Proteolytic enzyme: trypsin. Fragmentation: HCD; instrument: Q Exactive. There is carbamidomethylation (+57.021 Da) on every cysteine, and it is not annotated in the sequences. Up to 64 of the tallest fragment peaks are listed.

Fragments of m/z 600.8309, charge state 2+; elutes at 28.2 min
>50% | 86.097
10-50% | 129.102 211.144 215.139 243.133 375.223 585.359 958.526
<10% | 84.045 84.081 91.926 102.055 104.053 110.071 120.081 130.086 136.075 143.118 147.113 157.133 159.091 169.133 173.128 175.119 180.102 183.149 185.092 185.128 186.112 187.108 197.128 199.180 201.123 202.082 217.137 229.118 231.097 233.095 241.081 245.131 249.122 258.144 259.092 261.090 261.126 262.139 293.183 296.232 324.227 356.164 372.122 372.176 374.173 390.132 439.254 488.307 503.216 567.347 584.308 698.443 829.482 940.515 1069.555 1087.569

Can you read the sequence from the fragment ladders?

The precursor has m/z 600.8309 and charge 2+, which gives a neutral mass of 1199.647 Da.

y series from the C-terminal end, starting value H2O + H+ (19.018):
y1 147.113: +128.095 = K
y2 262.139: +115.026 = D
y3 375.223: +113.084 = L/I
y4 488.307: +113.084 = L/I
y5 585.359: +97.052 = P
y6 698.443: +113.084 = L/I
y7 829.482: +131.039 = M
y8 958.526: +129.044 = E
y9 1087.569: +129.043 = E
Spacing between the final y ion and MH+: 113.09 = L/I

b series, N-terminal residue first, counted from a proton (1.007):
b2 243.133: +242.126 = possibly E + L/I, or K + N
b3 372.176: +129.043 = E
b4 503.216: +131.040 = M

Matched peptide: IEEMLPIIDK. Calculated mass: 1199.647 Da. The mass differences alone cannot distinguish L from I.

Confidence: almost certain, 99%
Peak identities: {"147.113": "y1", "262.139": "y2", "375.223": "y3", "488.307": "y4", "585.359": "y5", "293.183": "y5++", "698.443": "y6", "829.482": "y7", "958.526": "y8", "1087.569": "y9", "243.133": "b2", "372.176": "b3", "503.216": "b4", "129.102": "y1-H2O", "130.086": "y1-NH3", "567.347": "y5-H2O", "940.515": "y8-H2O", "1069.555": "y9-H2O", "215.139": "a2", "183.149": "int(LP-CO)", "201.123": "int(ID-CO)", "211.144": "int(LP)", "217.137": "int(ML-CO)", "229.118": "int(ID)", "231.097": "int(EE-CO)", "233.095": "int(EM-CO)", "241.081": "int(EE-H2O)", "245.131": "int(ML)", "259.092": "int(EE)", "261.090": "int(EM)", "324.227": "int(LPI)", "356.164": "int(EML-H2O)", "372.122": "int(EEM-H2O)", "374.173": "int(EML)", "390.132": "int(EEM)", "439.254": "int(PIID)", "84.045": "imm. E-H2O", "84.081": "imm. K-NH3", "86.097": "imm. L/I", "102.055": "imm. E", "104.053": "imm. M"}